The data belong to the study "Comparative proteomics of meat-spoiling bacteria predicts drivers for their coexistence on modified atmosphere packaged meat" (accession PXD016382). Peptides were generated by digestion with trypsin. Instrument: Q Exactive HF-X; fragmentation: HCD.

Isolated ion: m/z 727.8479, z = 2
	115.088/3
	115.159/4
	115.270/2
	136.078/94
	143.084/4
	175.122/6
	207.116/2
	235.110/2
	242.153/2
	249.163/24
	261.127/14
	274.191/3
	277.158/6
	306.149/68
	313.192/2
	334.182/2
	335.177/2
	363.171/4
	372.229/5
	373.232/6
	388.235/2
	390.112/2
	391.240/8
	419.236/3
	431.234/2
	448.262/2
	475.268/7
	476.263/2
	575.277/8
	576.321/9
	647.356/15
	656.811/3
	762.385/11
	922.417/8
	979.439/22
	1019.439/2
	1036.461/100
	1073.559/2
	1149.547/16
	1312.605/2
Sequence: AAYIGGC(cam)DATSNVR
Confidence: 0.99
Chemical formula: C59H95N19O22S | Calculated mass: 1453.6620 Da | Error: +13.2 ppm | Explained intensity: 90% | Cleavages seen: 12 of 13 | Observed mass: 1453.681 Da
Assignments: {"y1": 175.12, "y2": 274.19, "y3": 388.24, "y4": 475.27, "y5": 576.32, "y6": 647.36, "y7": 762.39, "y8": 922.42, "y9": 979.44, "y10": 1036.46, "y11": 1149.55, "y11^2": 575.28, "y12": 1312.61, "y12^2": 656.81, "b2": 143.08, "b3": 306.15, "b4": 419.24, "y10-NH3": 1019.44, "a2": 115.09, "a4": 391.24, "internal AY-CO": 207.12, "internal AY": 235.11, "internal YI-CO": 249.16, "internal YI": 277.16, "internal YIG": 334.18, "internal GGC(cam)D": 390.11, "Imm-Y": 136.08}